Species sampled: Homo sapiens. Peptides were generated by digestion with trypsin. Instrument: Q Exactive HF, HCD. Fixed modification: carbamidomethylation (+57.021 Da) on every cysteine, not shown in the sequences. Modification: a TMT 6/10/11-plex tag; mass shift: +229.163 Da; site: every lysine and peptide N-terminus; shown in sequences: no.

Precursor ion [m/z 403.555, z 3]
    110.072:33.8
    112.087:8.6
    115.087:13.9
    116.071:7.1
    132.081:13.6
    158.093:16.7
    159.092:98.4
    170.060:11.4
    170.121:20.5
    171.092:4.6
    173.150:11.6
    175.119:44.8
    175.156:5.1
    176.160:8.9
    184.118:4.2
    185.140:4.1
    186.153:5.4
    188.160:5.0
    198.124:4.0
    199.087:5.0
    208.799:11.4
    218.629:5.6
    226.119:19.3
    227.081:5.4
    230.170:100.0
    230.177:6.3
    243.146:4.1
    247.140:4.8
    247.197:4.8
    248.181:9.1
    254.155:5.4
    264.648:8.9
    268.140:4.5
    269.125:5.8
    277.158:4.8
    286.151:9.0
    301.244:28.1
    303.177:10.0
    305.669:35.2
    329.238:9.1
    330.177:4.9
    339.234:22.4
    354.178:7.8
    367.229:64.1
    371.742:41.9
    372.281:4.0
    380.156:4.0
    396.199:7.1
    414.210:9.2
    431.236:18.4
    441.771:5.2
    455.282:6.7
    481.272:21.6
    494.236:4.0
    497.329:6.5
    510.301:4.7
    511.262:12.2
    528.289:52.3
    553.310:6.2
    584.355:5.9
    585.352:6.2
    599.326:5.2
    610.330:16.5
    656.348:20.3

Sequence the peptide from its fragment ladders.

The uncharged mass of the precursor at m/z 403.555 (3+) is 1207.643 Da.

The y series is read from the C-terminus and starts from water plus a proton (19.018):
y1 175.119: +156.101 = R
y2 303.177: +128.058 = Q
y3 431.236: +128.059 = Q
y4 528.289: +97.053 = P
y5 599.326: +71.037 = A
y6 656.348: +57.022 = G
Delta (MH+ - last y): 552.30 = maybe H + W, after taking off the terminal +229.16; order not shown

From a start of one proton (1.007), the b ions read from the N-terminal end:
b1 367.229: +366.222 = H with the terminal +229.16
b2 553.310: +186.081 = W
b3 610.330: +57.020 = G

The peptide that matches is HWGAPQQR, with a calculated mass of 1207.641 Da.

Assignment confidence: 0.99
Annotated peaks: immonium H (110.072), immonium R-NH3 (112.087), y1-NH3 (158.093), immonium W (159.092), y1 (175.119), b1 2+ (184.118), internal PQ-CO (198.124), internal PQ (226.119), tag ion (230.170), y4 2+ (264.648), b2 2+ (277.158), y2-NH3 (286.151), y2 (303.177), b3 2+ (305.669), a1 (339.234), internal PQQ (354.178), b1 (367.229), y3-NH3 (414.210), y3 (431.236), y4-NH3 (511.262), y4 (528.289), b2 (553.310), y5 (599.326), b3 (610.330), y6 (656.348)